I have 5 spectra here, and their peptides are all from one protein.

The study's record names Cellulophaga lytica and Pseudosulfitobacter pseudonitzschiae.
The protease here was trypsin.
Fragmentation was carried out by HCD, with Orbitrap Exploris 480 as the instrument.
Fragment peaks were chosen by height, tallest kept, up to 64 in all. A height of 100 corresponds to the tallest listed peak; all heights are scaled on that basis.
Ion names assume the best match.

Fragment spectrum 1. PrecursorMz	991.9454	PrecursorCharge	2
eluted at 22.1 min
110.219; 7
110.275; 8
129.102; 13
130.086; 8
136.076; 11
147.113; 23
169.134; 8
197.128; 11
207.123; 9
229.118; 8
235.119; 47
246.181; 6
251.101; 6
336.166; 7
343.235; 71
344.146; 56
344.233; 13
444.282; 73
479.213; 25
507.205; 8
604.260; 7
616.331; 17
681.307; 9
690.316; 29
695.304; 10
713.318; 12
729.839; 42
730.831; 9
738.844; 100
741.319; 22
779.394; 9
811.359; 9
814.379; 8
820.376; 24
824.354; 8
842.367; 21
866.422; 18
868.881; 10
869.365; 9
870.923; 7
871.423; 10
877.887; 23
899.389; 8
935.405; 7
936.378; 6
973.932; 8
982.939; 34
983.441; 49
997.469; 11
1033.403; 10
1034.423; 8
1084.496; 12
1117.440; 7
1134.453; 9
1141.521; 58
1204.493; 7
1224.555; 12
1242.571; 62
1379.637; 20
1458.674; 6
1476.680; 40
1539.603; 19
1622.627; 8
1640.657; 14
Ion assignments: 147.113 (y1), 246.181 (y2), 343.235 (y3), 444.282 (y4), 616.331 (y6), 779.394 (y7), 866.422 (y8), 997.469 (y9), 1084.496 (y10), 1141.521 (y11), 1242.571 (y12), 1379.637 (y13), 690.316 (y13++), 1476.680 (y14), 738.844 (y14++), 820.376 (y15++), 877.887 (y16++), 935.405 (y17++), 229.118 (b2), 344.146 (b3), 507.205 (b4), 604.260 (b5), 741.319 (b6), 842.367 (b7), 899.389 (b8), 1204.493 (b11), 1539.603 (b14), 1640.657 (b15), 869.365 (b16++), 129.102 (y1-H2O), 130.086 (y1-NH3), 1224.555 (y12-H2O), 681.307 (y13-H2O++), 1458.674 (y14-H2O), 729.839 (y14-H2O++), 868.881 (y16-H2O++), 824.354 (b7-H2O), 1622.627 (b15-H2O), 479.213 (a4), 814.379 (a7), 982.939 (prec-H2O++), 983.441 (prec-NH3++), 169.134 (internal PV-CO), 197.128 (internal PV), 207.123 (internal PH-CO), 235.119 (internal PH), 251.101 (internal SY), 336.166 (internal PHT), 136.076 (imm. Y)
Peptide candidates:
1. LDDYPHTGSMSYGDTPVK 0.99

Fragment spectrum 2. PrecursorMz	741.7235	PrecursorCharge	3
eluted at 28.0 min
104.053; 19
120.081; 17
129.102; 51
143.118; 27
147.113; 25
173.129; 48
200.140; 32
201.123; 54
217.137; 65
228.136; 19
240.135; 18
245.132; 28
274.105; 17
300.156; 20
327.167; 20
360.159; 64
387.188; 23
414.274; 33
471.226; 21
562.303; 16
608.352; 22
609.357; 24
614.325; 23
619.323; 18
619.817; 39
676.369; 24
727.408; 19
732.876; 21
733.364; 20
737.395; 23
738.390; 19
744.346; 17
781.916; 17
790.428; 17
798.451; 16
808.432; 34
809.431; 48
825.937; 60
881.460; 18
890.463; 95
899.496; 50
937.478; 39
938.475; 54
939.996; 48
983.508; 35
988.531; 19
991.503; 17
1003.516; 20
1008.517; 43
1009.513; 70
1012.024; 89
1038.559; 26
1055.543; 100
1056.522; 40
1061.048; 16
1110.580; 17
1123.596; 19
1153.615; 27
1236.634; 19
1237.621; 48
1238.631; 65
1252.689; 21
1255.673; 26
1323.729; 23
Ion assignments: 147.113 (y1), 1153.615 (y9), 1252.689 (y10), 1323.729 (y11), 790.428 (y13++), 825.937 (y14++), 890.463 (y15++), 939.996 (y16++), 983.508 (y17++), 1012.024 (y18++), 1055.543 (y19++), 201.123 (b2), 129.102 (y1-H2O), 781.916 (y13-NH3++), 881.460 (y15-H2O++), 1003.516 (y18-NH3++), 240.135 (b3-H2O), 327.167 (b4-H2O), 173.129 (a2), 300.156 (internal VEA), 387.188 (internal SVEA)
Peptide candidates:
1. LSGSVEAQQAVDYTKKELEK 0.99
Probable co-eluting peptide: MIDLAEAEGTKFR (2+), giving 245.132 (b2), 360.159 (b3), 608.352 (y5), 737.395 (y6), 808.432 (y7), 937.478 (y8), 1008.517 (y9), 1236.634 (y11)

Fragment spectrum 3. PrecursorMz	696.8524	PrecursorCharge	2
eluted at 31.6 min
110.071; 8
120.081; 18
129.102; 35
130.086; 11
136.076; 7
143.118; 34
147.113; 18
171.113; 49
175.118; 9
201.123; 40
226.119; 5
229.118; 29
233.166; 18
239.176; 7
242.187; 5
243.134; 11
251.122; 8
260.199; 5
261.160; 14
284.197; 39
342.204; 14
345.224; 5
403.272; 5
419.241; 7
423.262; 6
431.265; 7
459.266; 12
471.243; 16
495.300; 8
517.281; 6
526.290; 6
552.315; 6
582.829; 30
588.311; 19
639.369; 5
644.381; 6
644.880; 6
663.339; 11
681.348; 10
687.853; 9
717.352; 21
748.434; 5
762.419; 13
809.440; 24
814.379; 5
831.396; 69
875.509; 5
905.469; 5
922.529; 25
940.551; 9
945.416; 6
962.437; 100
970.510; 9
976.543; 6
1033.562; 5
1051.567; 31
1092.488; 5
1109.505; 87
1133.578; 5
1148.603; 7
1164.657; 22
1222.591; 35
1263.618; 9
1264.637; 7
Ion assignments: 175.118 (y1), 345.224 (y3), 459.266 (y4), 588.311 (y5), 717.352 (y6), 831.396 (y7), 962.437 (y8), 1109.505 (y9), 1222.591 (y10), 171.113 (b2), 284.197 (b3), 431.265 (b4), 945.416 (y8-NH3), 1092.488 (y9-NH3), 143.118 (a2), 403.272 (a4), 233.166 (internal LF-CO), 261.160 (internal LF), 120.081 (imm. F)
Peptide candidates:
1. AVLFMNEENGLR 0.99

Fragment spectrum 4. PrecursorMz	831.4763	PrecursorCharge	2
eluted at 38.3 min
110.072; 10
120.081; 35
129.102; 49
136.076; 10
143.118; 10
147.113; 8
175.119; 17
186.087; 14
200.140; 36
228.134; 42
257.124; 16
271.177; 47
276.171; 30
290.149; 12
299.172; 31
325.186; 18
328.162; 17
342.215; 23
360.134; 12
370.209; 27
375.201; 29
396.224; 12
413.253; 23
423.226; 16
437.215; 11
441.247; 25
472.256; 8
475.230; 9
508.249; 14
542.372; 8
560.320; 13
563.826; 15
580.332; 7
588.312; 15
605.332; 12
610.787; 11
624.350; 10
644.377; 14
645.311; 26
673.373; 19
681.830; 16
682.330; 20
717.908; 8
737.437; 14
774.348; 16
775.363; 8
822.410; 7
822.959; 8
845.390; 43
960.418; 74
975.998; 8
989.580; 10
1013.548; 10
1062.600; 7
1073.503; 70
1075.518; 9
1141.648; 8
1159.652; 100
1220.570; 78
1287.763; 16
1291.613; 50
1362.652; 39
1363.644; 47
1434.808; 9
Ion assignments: 147.113 (y1), 423.226 (y3), 673.373 (y5), 1062.600 (y8), 1159.652 (y9), 580.332 (y9++), 1287.763 (y10), 644.377 (y10++), 1434.808 (y11), 717.908 (y11++), 228.134 (b2), 375.201 (b3), 989.580 (b8), 563.826 (b9++), 129.102 (y1-H2O), 1141.648 (y9-H2O), 200.140 (a2), 822.959 (prec-NH3++), 624.350 (internal PYLIH), 737.437 (internal PYLIHL), 110.072 (imm. H), 120.081 (imm. F), 136.076 (imm. Y)
Peptide candidates:
1. NLFKPYLIHLFEK 0.99
Probable co-eluting peptide: AGGIAAFIDAEHAFDR (2+), giving 175.119 (y1), 186.087 (b3), 290.149 (y2), 299.172 (b4), 370.209 (b5), 437.215 (y3), 441.247 (b6), 508.249 (y4), 588.312 (b7), 645.311 (y5), 845.390 (y7), 960.418 (y8), 1073.503 (y9), 1220.570 (y10), 1291.613 (y11), 1362.652 (y12)

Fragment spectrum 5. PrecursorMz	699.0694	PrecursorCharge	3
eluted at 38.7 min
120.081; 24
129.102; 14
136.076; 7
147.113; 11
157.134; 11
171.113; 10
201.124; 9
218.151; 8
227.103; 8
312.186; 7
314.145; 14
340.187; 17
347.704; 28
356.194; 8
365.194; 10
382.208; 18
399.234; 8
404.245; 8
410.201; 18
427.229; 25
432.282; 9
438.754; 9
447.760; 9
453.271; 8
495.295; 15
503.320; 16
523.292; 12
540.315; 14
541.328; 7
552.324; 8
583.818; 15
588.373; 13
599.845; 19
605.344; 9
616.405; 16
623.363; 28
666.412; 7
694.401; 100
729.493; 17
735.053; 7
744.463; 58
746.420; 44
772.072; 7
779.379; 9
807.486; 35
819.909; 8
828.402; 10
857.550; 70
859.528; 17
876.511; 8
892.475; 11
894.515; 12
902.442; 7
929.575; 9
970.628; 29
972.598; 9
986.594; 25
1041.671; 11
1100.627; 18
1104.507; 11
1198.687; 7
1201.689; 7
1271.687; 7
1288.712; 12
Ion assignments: 147.113 (y1), 432.282 (y4), 503.320 (y5), 616.405 (y6), 729.493 (y7), 929.575 (y9), 986.594 (y10), 1100.627 (y11), 1201.689 (y12), 1288.712 (y13), 552.324 (b5), 623.363 (b6), 312.186 (b6++), 694.401 (b7), 347.704 (b7++), 807.486 (b8), 404.245 (b8++), 894.515 (b9), 447.760 (b9++), 583.818 (b12++), 129.102 (y1-H2O), 1271.687 (y13-NH3), 876.511 (b9-H2O), 438.754 (b9-H2O++), 201.124 (internal IS)
Peptide candidates:
1. NRIPAAAISTNGAELLATALK 0.98
Probable co-eluting peptide: LGANAILGVSLAVAK (2+), giving 171.113 (b2), 218.151 (y2), 356.194 (b4), 427.229 (b5), 540.315 (b6), 588.373 (y6), 744.463 (y8), 857.550 (y9), 970.628 (y10), 1041.671 (y11)

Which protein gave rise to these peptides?
Carboxypeptidase Q (Celly_0137, F0RG12, Cellulophaga lytica).

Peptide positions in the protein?
LSGSVEAQQAVDYTKKELEK (53-72), LDDYPHTGSMSYGDTPVK (198-215), NRIPAAAISTNGAELLATALK (216-236), AVLFMNEENGLR (319-330), NLFKPYLIHLFEK (379-391).

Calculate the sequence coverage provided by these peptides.
They cover 84 of 464 residues (18%).